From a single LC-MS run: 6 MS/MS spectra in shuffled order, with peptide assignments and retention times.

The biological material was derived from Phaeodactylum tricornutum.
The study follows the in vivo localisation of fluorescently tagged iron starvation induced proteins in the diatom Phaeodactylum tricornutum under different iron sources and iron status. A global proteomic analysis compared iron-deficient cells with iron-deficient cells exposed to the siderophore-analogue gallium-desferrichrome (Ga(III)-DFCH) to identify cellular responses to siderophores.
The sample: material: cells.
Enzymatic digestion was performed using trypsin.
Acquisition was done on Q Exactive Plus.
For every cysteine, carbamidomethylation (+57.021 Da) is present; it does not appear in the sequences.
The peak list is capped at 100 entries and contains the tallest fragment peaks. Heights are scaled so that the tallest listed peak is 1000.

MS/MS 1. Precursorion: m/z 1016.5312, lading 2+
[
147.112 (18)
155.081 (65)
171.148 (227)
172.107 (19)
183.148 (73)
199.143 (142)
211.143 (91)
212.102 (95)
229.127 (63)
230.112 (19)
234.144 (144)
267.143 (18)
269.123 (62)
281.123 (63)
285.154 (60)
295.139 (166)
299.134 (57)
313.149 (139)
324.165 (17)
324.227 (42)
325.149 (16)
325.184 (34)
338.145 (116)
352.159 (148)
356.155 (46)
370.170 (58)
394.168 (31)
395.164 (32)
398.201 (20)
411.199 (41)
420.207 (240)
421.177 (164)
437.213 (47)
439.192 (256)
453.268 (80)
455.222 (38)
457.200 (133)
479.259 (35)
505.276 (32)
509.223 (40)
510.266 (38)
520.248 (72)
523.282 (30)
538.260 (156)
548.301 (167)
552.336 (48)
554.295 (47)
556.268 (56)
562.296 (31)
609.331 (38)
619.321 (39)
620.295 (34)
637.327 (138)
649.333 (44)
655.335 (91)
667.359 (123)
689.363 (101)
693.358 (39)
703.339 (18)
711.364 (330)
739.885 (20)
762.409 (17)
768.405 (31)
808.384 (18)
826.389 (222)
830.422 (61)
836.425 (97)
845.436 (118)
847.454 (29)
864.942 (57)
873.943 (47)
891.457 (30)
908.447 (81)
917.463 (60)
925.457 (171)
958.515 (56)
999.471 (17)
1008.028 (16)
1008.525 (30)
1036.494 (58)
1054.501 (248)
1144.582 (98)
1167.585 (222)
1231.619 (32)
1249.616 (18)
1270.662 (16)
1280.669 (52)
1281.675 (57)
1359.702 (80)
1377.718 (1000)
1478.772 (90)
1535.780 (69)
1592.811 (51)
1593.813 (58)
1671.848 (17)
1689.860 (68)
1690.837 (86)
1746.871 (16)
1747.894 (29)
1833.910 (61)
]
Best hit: VVSGPGGTPIIEVDYKGESK [secure, 99%]
Identified fragments:
147.112: y(1)+
234.144: y(2)+
420.207: y(4)+
548.301: y(5)+
711.364: y(6)+
826.389: y(7)+
925.457: y(8)+
1054.501: y(9)+
1167.585: y(10)+
1280.669: y(11)+
1377.718: y(12)+
689.363: y(12)++
1478.772: y(13)+
739.885: y(13)++
1535.780: y(14)+
768.405: y(14)++
1592.811: y(15)+
1689.860: y(16)+
845.436: y(16)++
1746.871: y(17)+
873.943: y(17)++
1833.910: y(18)+
917.463: y(18)++
199.143: b(2)+
554.295: b(7)+
655.335: b(8)+
693.358: y(6)-H2O+
808.384: y(7)-H2O+
1036.494: y(9)-H2O+
1359.702: y(12)-H2O+
1671.848: y(16)-H2O+
836.425: y(16)-H2O++
864.942: y(17)-H2O++
325.184: b(4)-H2O+
479.259: b(6)-H2O+
637.327: b(8)-H2O+
847.454: b(10)-H2O+
171.148: a(2)+
155.081: int(GP)
183.148: int(PI-CO)
211.143: int(PI)
212.102: int(GPG)
269.123: int(GPGG)
299.134: int(SGPG)
313.149: int(PGGT)
324.227: int(PII)
453.268: int(PIIE)
523.282: int(PGGTPI)
552.336: int(PIIEV)
667.359: int(PIIEVD)
1281.675: y(11)+ isotope
1593.813: y(15)+ isotope
Elution time: 41.6 minutes

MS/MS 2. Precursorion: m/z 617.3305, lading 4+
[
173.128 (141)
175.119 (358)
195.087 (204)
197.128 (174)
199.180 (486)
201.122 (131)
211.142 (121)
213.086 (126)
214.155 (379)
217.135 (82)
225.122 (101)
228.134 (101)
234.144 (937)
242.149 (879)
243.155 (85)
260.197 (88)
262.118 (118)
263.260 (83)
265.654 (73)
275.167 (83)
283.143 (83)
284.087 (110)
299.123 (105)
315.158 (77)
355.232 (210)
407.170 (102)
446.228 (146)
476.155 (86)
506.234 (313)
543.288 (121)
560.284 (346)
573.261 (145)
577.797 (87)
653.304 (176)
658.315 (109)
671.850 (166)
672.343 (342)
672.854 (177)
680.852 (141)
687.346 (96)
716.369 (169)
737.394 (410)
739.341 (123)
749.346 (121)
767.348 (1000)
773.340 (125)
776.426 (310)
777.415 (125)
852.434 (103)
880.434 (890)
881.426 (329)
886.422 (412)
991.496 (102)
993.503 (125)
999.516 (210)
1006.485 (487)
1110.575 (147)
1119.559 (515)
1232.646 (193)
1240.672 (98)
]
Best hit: GHPDVFNLLLQILDDGRLTDSK [secure, 99%]
Identified fragments:
234.144: y(2)+
776.426: y(7)+
446.228: y(8)++
1006.485: y(9)+
1119.559: y(10)+
560.284: y(10)++
1232.646: y(11)+
680.852: y(12)++
737.394: y(13)++
195.087: b(2)+
407.170: b(4)+
506.234: b(5)+
653.304: b(6)+
767.348: b(7)+
880.434: b(8)+
993.503: b(9)+
671.850: y(12)-H2O++
672.343: y(12)-NH3++
749.346: b(7)-H2O+
852.434: a(8)+
213.086: int(PD)
214.155: int(LQ-CO)
228.134: int(NL)
242.149: int(LQ)
262.118: int(FN)
355.232: int(LLQ)
573.261: int(PDVFN)
Elution time: 88.1 minutes

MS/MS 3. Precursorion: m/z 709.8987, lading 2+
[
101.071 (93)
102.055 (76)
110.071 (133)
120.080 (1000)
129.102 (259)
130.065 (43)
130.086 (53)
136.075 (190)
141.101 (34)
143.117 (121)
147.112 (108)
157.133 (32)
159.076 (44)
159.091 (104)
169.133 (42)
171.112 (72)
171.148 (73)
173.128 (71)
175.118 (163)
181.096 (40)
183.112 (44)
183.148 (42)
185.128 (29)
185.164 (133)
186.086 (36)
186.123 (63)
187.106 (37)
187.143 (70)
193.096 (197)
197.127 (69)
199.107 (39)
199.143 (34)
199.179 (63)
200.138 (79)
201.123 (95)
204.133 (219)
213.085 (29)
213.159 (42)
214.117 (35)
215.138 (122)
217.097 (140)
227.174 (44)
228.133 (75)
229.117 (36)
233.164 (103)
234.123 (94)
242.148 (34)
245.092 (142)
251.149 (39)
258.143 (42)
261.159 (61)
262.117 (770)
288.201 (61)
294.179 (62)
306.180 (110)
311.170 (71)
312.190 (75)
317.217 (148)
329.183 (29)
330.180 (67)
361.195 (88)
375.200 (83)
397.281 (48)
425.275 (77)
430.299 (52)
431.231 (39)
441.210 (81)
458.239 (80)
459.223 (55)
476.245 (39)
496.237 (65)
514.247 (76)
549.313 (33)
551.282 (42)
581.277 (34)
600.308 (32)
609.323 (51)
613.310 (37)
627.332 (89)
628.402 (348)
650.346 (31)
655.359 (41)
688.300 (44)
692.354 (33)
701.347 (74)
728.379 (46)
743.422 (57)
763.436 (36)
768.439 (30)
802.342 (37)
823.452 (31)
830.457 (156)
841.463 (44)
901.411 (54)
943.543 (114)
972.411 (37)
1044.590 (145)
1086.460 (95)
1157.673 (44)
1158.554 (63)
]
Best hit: FNLTLSDPTLIGK [secure, 99%]
Identified fragments:
147.112: y(1)+
204.133: y(2)+
317.217: y(3)+
430.299: y(4)+
628.402: y(6)+
743.422: y(7)+
830.457: y(8)+
943.543: y(9)+
1044.590: y(10)+
1157.673: y(11)+
262.117: b(2)+
375.200: b(3)+
476.245: b(4)+
129.102: y(1)-H2O+
130.086: y(1)-NH3+
186.123: y(2)-H2O+
187.106: y(2)-NH3+
245.092: b(2)-NH3+
458.239: b(4)-H2O+
459.223: b(4)-NH3+
234.123: a(2)+
143.117: int(IG-CO)
171.112: int(IG)
173.128: int(LS-CO)
181.096: int(PT-H2O)
183.112: int(LS-H2O)
187.143: int(LT-CO)
197.127: int(LT-H2O)
199.107: int(PT)
199.179: int(LI-CO)
200.138: int(NL-CO)
201.123: int(LS)
213.085: int(DP)
215.138: int(LT)
227.174: int(LI)
228.133: int(NL)
294.179: int(PTL-H2O)
311.170: int(NLT-H2O)
312.190: int(PTL)
329.183: int(NLT)
425.275: int(PTLI)
120.080: Imm-F
Elution time: 63.0 minutes

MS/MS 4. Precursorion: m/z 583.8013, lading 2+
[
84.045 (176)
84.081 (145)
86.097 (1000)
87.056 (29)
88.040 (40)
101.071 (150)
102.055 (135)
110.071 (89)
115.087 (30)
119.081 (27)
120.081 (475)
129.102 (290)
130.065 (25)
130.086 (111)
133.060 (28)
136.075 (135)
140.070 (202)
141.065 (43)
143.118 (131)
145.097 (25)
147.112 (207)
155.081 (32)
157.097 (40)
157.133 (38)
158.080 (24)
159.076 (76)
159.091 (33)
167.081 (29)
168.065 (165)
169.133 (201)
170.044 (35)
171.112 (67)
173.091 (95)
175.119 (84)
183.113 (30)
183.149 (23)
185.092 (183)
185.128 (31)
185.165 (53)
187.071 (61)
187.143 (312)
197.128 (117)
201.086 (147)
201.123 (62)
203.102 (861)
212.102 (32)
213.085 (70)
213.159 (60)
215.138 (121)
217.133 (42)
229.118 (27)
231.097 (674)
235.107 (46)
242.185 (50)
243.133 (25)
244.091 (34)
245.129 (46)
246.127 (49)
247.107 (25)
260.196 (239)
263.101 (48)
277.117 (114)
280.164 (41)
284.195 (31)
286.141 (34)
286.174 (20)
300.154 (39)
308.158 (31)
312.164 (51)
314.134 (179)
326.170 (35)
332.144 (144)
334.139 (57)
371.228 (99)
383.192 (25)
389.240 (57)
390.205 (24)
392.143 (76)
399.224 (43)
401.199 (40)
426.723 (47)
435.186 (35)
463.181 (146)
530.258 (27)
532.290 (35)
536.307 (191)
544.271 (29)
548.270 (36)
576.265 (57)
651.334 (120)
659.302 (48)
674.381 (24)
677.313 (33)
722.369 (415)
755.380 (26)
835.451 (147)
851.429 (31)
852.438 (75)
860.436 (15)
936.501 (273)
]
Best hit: TETIADFELK [secure, 99%]
Identified fragments:
147.112: y(1)+
260.196: y(2)+
389.240: y(3)+
536.307: y(4)+
651.334: y(5)+
326.170: y(5)++
722.369: y(6)+
835.451: y(7)+
936.501: y(8)+
231.097: b(2)+
332.144: b(3)+
129.102: y(1)-H2O+
130.086: y(1)-NH3+
242.185: y(2)-H2O+
371.228: y(3)-H2O+
213.085: b(2)-H2O+
314.134: b(3)-H2O+
203.102: a(2)+
157.133: int(IA-CO)
159.076: int(AD-CO)
185.128: int(IA)
187.071: int(AD)
187.143: int(TI-CO)
197.128: int(TI-H2O)
215.138: int(TI)
235.107: int(DF-CO)
243.133: int(EL)
263.101: int(DF)
277.117: int(FE)
286.174: int(TIA)
300.154: int(IAD)
334.139: int(ADF)
392.143: int(DFE)
401.199: int(TIAD)
463.181: int(ADFE)
84.045: Imm-E-H2O
84.081: Imm-K-NH3
86.097: Imm-L/I
88.040: Imm-D
102.055: Imm-E
120.081: Imm-F
Elution time: 49.9 minutes

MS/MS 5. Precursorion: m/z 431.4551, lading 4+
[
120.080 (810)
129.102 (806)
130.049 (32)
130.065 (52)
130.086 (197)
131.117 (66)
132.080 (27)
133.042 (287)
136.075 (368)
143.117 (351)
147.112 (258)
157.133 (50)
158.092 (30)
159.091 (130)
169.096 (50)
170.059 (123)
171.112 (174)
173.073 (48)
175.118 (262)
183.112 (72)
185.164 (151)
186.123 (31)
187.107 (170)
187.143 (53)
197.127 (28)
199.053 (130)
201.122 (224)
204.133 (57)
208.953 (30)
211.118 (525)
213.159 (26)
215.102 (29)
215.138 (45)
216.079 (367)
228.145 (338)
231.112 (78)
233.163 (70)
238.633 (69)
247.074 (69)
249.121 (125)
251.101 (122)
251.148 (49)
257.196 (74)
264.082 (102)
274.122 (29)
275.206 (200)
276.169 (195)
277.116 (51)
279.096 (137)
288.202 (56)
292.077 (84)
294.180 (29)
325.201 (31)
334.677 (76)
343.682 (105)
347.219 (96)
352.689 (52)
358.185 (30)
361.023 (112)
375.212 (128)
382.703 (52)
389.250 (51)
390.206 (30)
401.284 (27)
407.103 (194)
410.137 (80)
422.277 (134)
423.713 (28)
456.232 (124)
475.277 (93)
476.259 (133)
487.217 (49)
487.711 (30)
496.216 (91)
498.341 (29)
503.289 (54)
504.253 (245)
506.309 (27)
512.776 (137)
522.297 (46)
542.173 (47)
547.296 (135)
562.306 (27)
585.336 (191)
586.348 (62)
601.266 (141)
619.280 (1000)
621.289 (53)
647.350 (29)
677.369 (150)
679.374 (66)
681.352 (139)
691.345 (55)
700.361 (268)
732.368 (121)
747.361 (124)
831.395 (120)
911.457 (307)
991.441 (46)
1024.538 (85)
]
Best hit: ARFEDLCMDYFKK [secure, 99%]
Identified fragments:
147.112: y(1)+
275.206: y(2)+
422.277: y(3)+
585.336: y(4)+
700.361: y(5)+
831.395: y(6)+
991.441: y(7)+
496.216: y(7)++
228.145: b(2)+
375.212: b(3)+
504.253: b(4)+
619.280: b(5)+
732.368: b(6)+
129.102: y(1)-H2O+
130.086: y(1)-NH3+
257.196: y(2)-H2O+
487.217: y(7)-H2O++
487.711: y(7)-NH3++
211.118: b(2)-NH3+
358.185: b(3)-NH3+
601.266: b(5)-H2O+
347.219: a(3)+
476.259: a(4)+
247.074: int(MD)
249.121: int(FE-CO)
251.101: int(DY-CO)
264.082: int(CM-CO)
274.122: int(LC)
276.169: int(FK)
277.116: int(FE)
279.096: int(DY)
292.077: int(CM)
407.103: int(CMD)
410.137: int(MDY)
120.080: Imm-F
133.042: Imm-C(cam)
136.075: Imm-Y
Elution time: 43.3 minutes

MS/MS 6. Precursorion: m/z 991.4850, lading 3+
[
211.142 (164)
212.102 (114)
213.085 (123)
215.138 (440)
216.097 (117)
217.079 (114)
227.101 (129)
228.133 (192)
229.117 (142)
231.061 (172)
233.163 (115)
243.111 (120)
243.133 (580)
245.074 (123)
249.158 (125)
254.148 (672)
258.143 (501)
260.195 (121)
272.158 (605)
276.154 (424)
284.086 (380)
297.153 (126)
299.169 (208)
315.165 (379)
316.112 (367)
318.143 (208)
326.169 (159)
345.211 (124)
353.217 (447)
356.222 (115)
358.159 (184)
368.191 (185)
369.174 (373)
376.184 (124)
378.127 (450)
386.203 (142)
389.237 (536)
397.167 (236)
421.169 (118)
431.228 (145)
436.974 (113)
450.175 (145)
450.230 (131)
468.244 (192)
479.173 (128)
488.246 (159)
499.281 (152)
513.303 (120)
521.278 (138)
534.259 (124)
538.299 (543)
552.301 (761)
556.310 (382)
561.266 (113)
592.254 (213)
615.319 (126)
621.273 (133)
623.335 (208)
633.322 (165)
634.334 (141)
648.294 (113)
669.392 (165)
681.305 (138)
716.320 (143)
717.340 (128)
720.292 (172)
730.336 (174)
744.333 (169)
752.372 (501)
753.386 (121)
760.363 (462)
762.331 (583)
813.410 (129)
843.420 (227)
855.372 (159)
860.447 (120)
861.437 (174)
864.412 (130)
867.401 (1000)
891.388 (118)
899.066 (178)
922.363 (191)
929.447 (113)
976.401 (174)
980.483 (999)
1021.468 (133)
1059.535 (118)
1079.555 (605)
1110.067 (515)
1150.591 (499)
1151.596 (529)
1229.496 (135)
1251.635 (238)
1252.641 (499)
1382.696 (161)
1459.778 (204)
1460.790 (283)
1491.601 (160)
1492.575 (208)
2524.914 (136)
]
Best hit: GITVNAICPGYIESDMTAVLDEAYLEK [secure, 99%]
Identified fragments:
276.154: y(2)+
389.237: y(3)+
552.301: y(4)+
623.335: y(5)+
752.372: y(6)+
867.401: y(7)+
980.483: y(8)+
1079.555: y(9)+
1150.591: y(10)+
1251.635: y(11)+
1382.696: y(12)+
272.158: b(3)+
556.310: b(6)+
669.392: b(7)+
258.143: y(2)-H2O+
254.148: b(3)-H2O+
353.217: b(4)-H2O+
468.244: b(5)-NH3+
538.299: b(6)-H2O+
297.153: int(TVN-H2O)
299.169: int(NAI)
315.165: int(TVN)
316.112: int(DEA)
318.143: int(PGY)
358.159: int(LDE)
386.203: int(TVNA)
431.228: int(PGYI)
479.173: int(DEAY)
1151.596: y(10)+ isotope
Elution time: 88.3 minutes